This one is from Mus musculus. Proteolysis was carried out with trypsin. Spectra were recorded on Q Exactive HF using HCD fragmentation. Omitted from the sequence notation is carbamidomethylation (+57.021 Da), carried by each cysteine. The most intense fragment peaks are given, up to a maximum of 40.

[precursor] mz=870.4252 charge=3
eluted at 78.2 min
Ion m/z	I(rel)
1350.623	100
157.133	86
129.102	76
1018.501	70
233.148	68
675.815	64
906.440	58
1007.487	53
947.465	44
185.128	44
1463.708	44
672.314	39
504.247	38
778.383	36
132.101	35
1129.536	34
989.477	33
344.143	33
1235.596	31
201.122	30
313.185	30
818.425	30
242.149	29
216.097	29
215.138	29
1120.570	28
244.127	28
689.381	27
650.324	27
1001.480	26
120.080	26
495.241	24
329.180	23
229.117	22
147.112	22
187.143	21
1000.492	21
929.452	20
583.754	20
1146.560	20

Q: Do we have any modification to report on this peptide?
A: None to report.

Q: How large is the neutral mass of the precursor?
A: Result 2608.254 Da; calc: (m/z − 1.00728) × 3.

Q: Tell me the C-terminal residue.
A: Leucine or isoleucine (L/I).

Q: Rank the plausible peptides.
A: ALQEAHQQTLDDLQAEEDKVNTL
Certainty: 0.99

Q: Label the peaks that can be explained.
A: y1 at 132.101, y2 at 233.148, y6 at 689.381, y7 at 818.425, y8 at 947.465, y9 at 1018.501, y10 at 1146.560, b2 at 185.128, b3 at 313.185, b6 at 650.324, b7 at 778.383, b8 at 906.440, b9 at 1007.487, b9²⁺ at 504.247, b10 at 1120.570, b11 at 1235.596, b12 at 1350.623, b12²⁺ at 675.815, b13 at 1463.708, y2-H2O at 215.138, y3-H2O at 329.180, y8-H2O at 929.452, y9-H2O at 1000.492, y9-NH3 at 1001.480, y10-NH3 at 1129.536, b9-H2O at 989.477, b9-H2O²⁺ at 495.241, a2 at 157.133, int LD-CO at 201.122, int NT at 216.097, int LD at 229.117, int LQ at 242.149, int DK at 244.127, int LDD at 344.143